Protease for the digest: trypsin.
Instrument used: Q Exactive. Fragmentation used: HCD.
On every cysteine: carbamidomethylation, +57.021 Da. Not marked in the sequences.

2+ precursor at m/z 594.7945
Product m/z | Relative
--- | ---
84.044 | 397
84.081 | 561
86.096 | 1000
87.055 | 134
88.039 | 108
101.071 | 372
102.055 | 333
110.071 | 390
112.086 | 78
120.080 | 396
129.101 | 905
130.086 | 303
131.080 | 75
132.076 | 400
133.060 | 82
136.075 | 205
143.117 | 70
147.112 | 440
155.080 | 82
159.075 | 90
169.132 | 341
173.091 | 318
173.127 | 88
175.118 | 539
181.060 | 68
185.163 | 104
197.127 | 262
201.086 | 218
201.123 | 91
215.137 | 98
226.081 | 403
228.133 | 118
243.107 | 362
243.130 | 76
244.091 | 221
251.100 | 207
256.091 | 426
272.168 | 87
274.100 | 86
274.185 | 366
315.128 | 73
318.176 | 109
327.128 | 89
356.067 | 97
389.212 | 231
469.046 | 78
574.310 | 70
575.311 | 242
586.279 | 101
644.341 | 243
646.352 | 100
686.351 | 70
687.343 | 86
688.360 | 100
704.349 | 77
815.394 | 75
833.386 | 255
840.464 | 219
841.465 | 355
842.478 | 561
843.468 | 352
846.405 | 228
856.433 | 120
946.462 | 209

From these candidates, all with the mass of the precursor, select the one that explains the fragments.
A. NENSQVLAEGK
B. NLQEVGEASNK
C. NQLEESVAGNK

Option C: NQLEESVAGNK. How many b and y ions does each candidate match? 3 for A, 4 for B and 7 for C.

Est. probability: 0.99
Peak annotations: [(86.096, "Imm-L/I"), (129.101, "y1-H2O"), (84.081, "Imm-K-NH3"), (147.112, "y1"), (226.081, "b2-NH3"), (84.044, "Imm-E-H2O"), (101.071, "Imm-Q"), (243.107, "b2"), (102.055, "Imm-E"), (130.086, "y1-NH3"), (833.386, "y8"), (575.311, "y6"), (389.212, "y4"), (87.055, "a1"), (228.133, "internal VAG"), (318.176, "y3"), (586.279, "precursor-NH3^2"), (704.349, "y7")]